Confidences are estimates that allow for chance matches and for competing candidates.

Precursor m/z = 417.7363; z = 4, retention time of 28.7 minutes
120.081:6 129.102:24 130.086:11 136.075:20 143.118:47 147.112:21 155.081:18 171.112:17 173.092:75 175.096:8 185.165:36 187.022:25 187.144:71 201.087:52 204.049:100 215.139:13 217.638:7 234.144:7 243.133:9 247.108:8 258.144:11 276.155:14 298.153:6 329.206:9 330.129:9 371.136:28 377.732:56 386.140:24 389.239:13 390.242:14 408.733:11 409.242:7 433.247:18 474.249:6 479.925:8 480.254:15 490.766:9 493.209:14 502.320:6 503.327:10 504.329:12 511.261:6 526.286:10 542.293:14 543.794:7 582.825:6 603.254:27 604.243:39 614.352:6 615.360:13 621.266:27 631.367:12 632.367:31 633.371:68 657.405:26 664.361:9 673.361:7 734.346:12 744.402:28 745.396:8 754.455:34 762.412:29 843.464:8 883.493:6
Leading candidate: VIQYLAHVASSHKSK [90%]
PTMs: none
Molecular formula: C75H122N22O21
Monoisotopic mass: 1666.9155 Da
Precursor error: +0.4 ppm
Matched intensity: 15%
Bonds covered: 9 of 14
Organism: Mus musculus
Neutral mass: 1666.916 Da
Stretches of unproven order: V1-Q3, S10-K13
Labelled peaks:
- 129.102: y1-H2O
- 130.086: y1-NH3
- 136.075: Y immonium
- 147.112: y1
- 185.165: a2
- 234.144: y2
- 490.766: y9^2
- 526.286: y10^2
- 582.825: y11^2
- 664.361: y12^2
- 673.361: y6
- 744.402: y7
- 843.464: y8
Probable second peptide in the scan: AVAEEPPGLRSK, charge 3, m/z 418.57; its peaks: b2 171.112, y3 390.242, y4 503.327, y6 657.405, y7 754.455, y8 883.493

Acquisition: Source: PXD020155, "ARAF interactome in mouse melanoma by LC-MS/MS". Origin (species): Mus musculus. NP40 lysis; anti-ARAF immunoprecipitation with protein-A magnetic beads; on-bead trypsin/LysC digestion; C18 StageTip desalting; nanoLC on a 50 cm C18 column; Q Exactive HF-X, data-dependent top-20 HCD, label-free. Recorded for this sample: strain: NRAS-mutated mouse melanoma cells; material: cultured melanoma cells; medium: HAM F-12 with 10% fetal bovine serum; extract: anti-ARAF immunoprecipitation, on-bead tryptic digest. Proteins were cut into peptides with trypsin. Fragmentation: HCD; instrument: Q Exactive HF-X.